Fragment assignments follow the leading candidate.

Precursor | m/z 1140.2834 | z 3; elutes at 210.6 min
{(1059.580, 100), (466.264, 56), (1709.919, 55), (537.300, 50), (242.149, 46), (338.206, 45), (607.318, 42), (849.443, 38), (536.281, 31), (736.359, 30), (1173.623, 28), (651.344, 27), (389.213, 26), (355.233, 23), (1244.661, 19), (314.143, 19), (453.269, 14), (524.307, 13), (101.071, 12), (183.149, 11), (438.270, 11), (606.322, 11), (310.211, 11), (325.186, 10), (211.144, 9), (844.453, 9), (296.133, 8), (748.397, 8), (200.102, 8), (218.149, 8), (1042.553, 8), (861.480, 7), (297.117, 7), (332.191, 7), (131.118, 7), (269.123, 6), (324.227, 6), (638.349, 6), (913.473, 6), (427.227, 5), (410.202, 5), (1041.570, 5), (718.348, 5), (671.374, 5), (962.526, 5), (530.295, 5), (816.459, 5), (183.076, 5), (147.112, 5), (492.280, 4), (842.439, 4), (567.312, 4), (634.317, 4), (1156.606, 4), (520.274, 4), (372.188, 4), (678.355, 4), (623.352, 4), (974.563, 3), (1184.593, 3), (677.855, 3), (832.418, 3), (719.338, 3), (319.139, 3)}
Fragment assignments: 147.11 y1, 218.15 y2, 332.19 y3, 389.21 y4, 536.28 y5, 607.32 y6, 736.36 y7, 849.44 y8, 962.53 y9, 1059.58 y10, 530.30 y10^2+, 1173.62 y11, 671.37 b7, 372.19 y4-NH3, 718.35 y7-H2O, 719.34 y7-NH3, 832.42 y8-NH3, 1041.57 y10-H2O, 1042.55 y10-NH3, 1156.61 y11-NH3, 453.27 b4-NH3, 183.15 internal PL-CO, 211.14 internal PL, 242.15 internal LQ, 319.14 internal FGN, 324.23 internal PLL, 325.19 internal NPL, 355.23 internal ILQ, 438.27 internal NPLL, 524.31 internal PLLEA, 101.07 immonium Q
Likeliest peptide: (ac)-ISKVSGGGEKVQHVKDIILQSNPLLEAFGNAK
Confidence in the match: 0.90
Other contenders: none close
Mods: acetylation on the N-terminus | Intensity explained: 55% | Bonds covered: 12 of 31 | Protein: Unconventional myosin-If (MYO1F, O00160) | Position in protein: 127-158 | Protein's organism: Homo sapiens | Precursor neutral mass: 3417.828 Da

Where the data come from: Species: Homo sapiens. Sample details: material: breast tumour tissue (FFPE) spiked with super-SILAC mix. Fragmented using HCD.